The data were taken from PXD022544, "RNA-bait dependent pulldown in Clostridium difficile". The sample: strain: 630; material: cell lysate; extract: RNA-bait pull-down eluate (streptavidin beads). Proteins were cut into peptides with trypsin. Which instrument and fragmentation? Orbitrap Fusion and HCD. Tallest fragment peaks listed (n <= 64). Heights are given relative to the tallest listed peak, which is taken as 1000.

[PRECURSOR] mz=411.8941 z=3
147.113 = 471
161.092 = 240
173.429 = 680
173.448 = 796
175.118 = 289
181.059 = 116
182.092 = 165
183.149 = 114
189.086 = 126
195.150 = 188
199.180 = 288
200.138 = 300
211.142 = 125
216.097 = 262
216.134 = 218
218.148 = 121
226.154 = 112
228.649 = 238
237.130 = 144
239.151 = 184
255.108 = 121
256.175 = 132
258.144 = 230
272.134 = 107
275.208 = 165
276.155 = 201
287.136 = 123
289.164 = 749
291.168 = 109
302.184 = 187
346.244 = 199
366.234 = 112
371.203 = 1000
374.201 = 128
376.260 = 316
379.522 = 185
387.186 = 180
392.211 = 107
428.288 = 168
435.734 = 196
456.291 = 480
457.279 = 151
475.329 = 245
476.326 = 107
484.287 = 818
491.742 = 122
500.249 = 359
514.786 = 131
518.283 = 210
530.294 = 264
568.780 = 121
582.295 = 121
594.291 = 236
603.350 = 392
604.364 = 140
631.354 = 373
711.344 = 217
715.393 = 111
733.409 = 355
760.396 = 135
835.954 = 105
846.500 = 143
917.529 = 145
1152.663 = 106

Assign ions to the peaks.
y(1) +K 147.113, y(2) +E 276.155, y(4) +LE 518.283, y(6) +SK 733.409, y(7) +L 846.500, y(8) +A 917.529, b(2) +TS 189.086, y(2)-H2O 258.144, y(3)-H2O 387.186, y(6)-H2O 715.393, y(9)-NH3²⁺ 514.786, a(2) 161.092

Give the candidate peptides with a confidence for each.
TSQALSKLEEK - high
Probably co-isolated: VRDLFEQAKK, charge 3, m/z 411.90; its peaks: b(2) 256.175, y(2) 275.208, y(3) 346.244, b(3) 371.203, b(4) 484.287, b(5) 631.354, b(6) 760.396